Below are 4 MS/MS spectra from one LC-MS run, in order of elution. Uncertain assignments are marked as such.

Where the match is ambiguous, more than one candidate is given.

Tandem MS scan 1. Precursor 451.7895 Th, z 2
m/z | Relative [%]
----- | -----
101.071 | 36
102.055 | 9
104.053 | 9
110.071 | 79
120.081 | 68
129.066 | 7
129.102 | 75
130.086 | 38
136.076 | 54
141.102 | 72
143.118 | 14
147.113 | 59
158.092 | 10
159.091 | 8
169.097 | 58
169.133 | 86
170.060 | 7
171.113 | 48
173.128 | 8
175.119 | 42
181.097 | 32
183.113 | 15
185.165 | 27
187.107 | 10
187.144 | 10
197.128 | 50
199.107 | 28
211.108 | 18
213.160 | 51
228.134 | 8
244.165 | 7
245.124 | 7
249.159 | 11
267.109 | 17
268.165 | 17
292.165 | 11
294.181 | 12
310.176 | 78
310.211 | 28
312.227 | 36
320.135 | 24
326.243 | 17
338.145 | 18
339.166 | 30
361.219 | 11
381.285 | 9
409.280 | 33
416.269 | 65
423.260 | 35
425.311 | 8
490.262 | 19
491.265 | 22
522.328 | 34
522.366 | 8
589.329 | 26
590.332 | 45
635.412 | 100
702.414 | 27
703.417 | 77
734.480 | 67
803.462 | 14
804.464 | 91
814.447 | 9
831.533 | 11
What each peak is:
- 147.113: y1 +K
- 310.176: y2 +Y
- 423.260: y3 +I
- 522.328: y4 +V
- 635.412: y5 +L
- 734.480: y6 +V
- 831.533: y7 +P
- 416.269: y7++
- 169.097: b2 +AP
- 268.165: b3 +V
- 129.102: y1-H2O
- 130.086: y1-NH3
- 292.165: y2-H2O
- 141.102: a2
- 310.211: int PVL
- 312.227: int VLV
- 326.243: int LVI
- 409.280: int PVLV
- 425.311: int VLVI
- 522.366: int PVLVI
- 136.076: immonium Y
Match: APVLVIYK - firm

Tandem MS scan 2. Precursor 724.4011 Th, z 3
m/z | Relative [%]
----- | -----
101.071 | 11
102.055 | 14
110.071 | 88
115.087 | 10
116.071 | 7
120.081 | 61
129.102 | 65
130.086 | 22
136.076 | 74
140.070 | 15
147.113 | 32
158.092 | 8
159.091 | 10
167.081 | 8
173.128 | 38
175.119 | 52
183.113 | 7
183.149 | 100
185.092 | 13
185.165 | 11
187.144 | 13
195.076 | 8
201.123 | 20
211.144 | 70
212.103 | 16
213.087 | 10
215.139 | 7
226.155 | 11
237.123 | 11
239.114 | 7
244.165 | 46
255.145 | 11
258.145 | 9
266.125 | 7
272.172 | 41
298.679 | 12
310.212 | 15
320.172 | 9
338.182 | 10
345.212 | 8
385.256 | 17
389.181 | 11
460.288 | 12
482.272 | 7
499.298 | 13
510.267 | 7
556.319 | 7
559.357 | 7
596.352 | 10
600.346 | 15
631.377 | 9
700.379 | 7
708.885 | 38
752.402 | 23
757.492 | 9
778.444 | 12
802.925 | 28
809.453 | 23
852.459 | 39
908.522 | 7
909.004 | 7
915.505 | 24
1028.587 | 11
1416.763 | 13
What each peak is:
- 147.113: y1 +K
- 244.165: y2 +P
- 345.212: y3 +T
- 631.377: y5 +TK[Carbamidomethyl]
- 778.444: y6 +F
- 915.505: y7 +H
- 1028.587: y8 +I
- 1416.763: y11 +PYQ
- 708.885: y11++
- 752.402: y12++ +S
- 802.925: y13++ +T
- 852.459: y14++ +V
- 909.004: y15++ +I
- 258.145: b3 +SGI
- 129.102: y1-H2O
- 130.086: y1-NH3
- 226.155: y2-H2O
- 167.081: int SP-H2O
- 173.128: int VT-CO
- 183.113: int VT-H2O
- 183.149: int IP-CO
- 185.092: int SP
- 201.123: int VT
- 211.144: int IP
- 310.212: int PIV
- 389.181: int PYQ
- 101.071: immonium Q
- 110.071: immonium H
- 120.081: immonium F
- 136.076: immonium Y
Match: SGIPIVTSPYQIHFTK[Carbamidomethyl]TPK - fair

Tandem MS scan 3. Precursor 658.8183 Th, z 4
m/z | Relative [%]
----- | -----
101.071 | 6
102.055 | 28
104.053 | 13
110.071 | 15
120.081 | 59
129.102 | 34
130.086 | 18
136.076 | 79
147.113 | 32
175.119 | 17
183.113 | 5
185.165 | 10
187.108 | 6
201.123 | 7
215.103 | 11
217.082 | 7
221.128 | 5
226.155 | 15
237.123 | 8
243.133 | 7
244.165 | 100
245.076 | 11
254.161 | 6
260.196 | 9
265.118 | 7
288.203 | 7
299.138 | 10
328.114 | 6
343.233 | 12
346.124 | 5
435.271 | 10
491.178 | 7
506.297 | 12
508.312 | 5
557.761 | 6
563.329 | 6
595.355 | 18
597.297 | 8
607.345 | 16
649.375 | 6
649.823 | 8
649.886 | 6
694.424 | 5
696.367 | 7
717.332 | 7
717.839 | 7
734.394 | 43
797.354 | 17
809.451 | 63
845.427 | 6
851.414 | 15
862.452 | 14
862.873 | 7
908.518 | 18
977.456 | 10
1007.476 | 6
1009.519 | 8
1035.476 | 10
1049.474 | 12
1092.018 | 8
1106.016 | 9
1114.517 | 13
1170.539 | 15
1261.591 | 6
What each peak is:
- 147.113: y1 +K
- 260.196: y2 +L
- 508.312: y4 +TF
- 977.456: y8
- 1114.517: y9 +H
- 557.761: y9++
- 1261.591: y10 +F
- 717.332: y12++ +TA
- 797.354: y13++ +C[Carbamidomethyl]
- 862.873: y14++ +M
- 595.355: b5
- 694.424: b6 +V
- 809.451: b7 +D
- 908.518: b8 +V
- 129.102: y1-H2O
- 130.086: y1-NH3
- 185.165: a2
- 102.055: immonium E
- 104.053: immonium M
- 110.071: immonium H
- 120.081: immonium F
- 717.839: y12++ M+1
Match: LVRPEVDVMC[Carbamidomethyl]TAFHD[Dehydrated]NEETFLK - tentative; or LVRPEVDVMC[Carbamidomethyl]TAFHDNEE[Dehydrated]TFLK - speculative; or LVRPEVDVMC[Carbamidomethyl]TAFHDNE[Dehydrated]ETFLK - speculative
The site of the modification is ambiguous.

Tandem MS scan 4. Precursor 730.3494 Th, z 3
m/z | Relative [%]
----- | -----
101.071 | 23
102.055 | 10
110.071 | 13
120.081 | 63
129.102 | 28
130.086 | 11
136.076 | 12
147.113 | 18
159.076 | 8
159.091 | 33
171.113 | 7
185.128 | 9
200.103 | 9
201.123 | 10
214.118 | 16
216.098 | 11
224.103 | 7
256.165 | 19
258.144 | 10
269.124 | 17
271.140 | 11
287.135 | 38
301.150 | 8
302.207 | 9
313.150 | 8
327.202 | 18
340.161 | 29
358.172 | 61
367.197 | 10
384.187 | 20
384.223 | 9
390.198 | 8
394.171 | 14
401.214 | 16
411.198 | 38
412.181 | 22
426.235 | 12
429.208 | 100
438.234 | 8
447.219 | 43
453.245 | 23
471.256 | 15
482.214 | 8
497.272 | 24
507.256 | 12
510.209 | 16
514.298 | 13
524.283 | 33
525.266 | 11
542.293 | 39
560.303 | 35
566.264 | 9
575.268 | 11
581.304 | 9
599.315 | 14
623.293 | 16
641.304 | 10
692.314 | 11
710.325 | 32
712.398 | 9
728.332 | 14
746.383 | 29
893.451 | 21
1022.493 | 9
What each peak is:
- 147.113: y1 +K
- 390.198: y3 +NE
- 447.219: y4 +G
- 560.303: y5 +L
- 746.383: y6 +W
- 893.451: y7 +F
- 1022.493: y8 +E
- 641.304: b6
- 710.325: b7 +S[Dehydrated]
- 129.102: y1-H2O
- 130.086: y1-NH3
- 258.144: y2-H2O
- 429.208: y4-H2O
- 542.293: y5-H2O
- 510.209: b5-H2O
- 623.293: b6-H2O
- 692.314: b7-H2O
- 575.268: b12-H2O++
- 102.055: a1
- 159.076: a2
- 171.113: int LG
- 110.071: immonium H
- 120.081: immonium F
- 159.091: immonium W
Match: EGFGHLS[Dehydrated]PTGTTEFWLGNEK - speculative; or EGFGHLSPT[Dehydrated]GTTEFWLGNEK - speculative; or EGFGHLSPTGT[Dehydrated]TEFWLGNEK - speculative; or EGFGHLSPTGTT[Dehydrated]EFWLGNEK - speculative
The site of the modification is ambiguous.

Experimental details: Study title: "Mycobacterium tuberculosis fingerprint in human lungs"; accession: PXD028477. The study's record names Homo sapiens and Mycobacterium tuberculosis H37Rv. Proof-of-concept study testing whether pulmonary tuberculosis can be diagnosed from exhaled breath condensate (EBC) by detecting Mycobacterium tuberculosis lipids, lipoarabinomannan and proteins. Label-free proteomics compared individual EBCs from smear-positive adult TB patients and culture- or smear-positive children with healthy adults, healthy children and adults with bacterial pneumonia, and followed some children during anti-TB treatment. Experimental condition: material: exhaled breath condensate; extract: total protein, trypsin digest. Digestion enzyme: trypsin. MS instrument: Q Exactive HF-X.